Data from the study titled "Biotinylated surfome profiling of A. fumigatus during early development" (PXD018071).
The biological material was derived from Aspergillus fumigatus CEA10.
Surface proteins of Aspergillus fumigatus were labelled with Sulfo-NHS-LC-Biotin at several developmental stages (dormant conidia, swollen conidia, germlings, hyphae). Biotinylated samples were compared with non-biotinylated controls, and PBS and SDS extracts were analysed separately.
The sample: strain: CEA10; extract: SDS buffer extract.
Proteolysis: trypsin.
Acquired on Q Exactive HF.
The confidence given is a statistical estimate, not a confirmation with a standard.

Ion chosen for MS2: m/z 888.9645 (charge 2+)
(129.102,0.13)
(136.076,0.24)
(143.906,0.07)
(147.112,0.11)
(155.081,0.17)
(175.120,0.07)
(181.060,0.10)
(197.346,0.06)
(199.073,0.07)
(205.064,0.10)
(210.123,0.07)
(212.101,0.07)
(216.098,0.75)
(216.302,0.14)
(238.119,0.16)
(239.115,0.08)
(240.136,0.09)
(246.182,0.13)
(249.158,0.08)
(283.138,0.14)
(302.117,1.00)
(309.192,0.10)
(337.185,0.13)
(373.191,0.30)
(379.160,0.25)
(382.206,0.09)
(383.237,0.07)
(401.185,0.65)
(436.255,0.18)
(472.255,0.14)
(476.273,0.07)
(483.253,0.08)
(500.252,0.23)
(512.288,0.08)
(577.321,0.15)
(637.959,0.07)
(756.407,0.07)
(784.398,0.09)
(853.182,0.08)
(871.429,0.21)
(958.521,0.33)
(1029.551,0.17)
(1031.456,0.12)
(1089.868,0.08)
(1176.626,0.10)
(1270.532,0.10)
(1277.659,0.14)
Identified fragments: 129.102 y1-H2O | 147.112 y1 | 155.081 b2 | 205.064 internal GM[Oxidation] | 238.119 b3-CH4SO | 240.136 internal APA | 246.182 y2 | 283.138 internal PAN | 302.117 b3 | 337.185 b4-CH4SO | 373.191 a4 | 382.206 internal PANV | 401.185 b4 | 436.255 b5-CH4SO | 472.255 a5 | 476.273 y4 | 483.253 internal PANVT | 500.252 b5 | 577.321 y5 | 958.521 y9 | 1029.551 y10 | 1176.626 y11 | 1277.659 y12
Best hit: PGM[Oxidation]VVTFAPANVTTEVK
Assignment confidence: probable
Other contenders: P[Oxidation]GMVVTFAPANVTTEVK [outside chance]
Modifications: oxidation on M3
Chemical formula: C79H129N19O25S
Calculated monoisotopic mass: 1775.9128 Da
Mass error: +0.9 ppm
Intensity explained: 61%
Cleavages seen: 11 of 16
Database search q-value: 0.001